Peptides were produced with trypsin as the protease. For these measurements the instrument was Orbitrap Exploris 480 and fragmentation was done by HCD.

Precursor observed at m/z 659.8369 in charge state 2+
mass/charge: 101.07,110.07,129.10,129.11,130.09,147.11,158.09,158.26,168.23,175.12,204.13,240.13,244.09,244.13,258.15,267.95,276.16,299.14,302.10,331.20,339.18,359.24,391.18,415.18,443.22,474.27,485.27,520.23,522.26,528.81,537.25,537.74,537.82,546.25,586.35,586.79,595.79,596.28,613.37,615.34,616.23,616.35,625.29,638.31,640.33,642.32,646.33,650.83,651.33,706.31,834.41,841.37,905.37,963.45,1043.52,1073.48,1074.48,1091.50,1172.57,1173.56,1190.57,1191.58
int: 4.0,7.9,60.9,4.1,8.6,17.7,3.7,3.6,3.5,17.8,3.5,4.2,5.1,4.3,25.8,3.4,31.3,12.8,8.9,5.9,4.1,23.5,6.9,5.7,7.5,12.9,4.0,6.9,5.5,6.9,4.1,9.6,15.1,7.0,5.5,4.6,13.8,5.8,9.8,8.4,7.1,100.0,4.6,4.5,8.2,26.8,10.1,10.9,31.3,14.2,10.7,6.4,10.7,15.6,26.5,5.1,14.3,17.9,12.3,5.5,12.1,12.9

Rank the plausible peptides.
KVQEKWEDEK
Reliability: almost certain, 99%

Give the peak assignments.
{"101.07": "imm(Q)", "129.10": "y1-H2O", "130.09": "y1-NH3", "147.11": "y1", "258.15": "y2-H2O", "276.16": "y2", "391.18": "y3", "485.27": "b4", "520.23": "y4", "522.26": "b8++", "537.25": "y8-H2O++", "537.74": "y8-NH3++", "546.25": "y8++", "586.79": "b9++", "595.79": "y9++", "613.37": "b5", "650.83": "p-H2O++", "651.33": "p-NH3++", "706.31": "y5", "834.41": "y6", "963.45": "y7", "1043.52": "b8", "1073.48": "y8-H2O", "1074.48": "y8-NH3", "1091.50": "y8", "1172.57": "b9", "1173.56": "y9-NH3", "1190.57": "y9", "1191.58": "y9 13C"}

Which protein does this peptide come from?
Valine--tRNA ligase (valS, Q6LZP0, Methanococcus maripaludis), residues 14 to 23.

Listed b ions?
b4, b5, b8 and b9.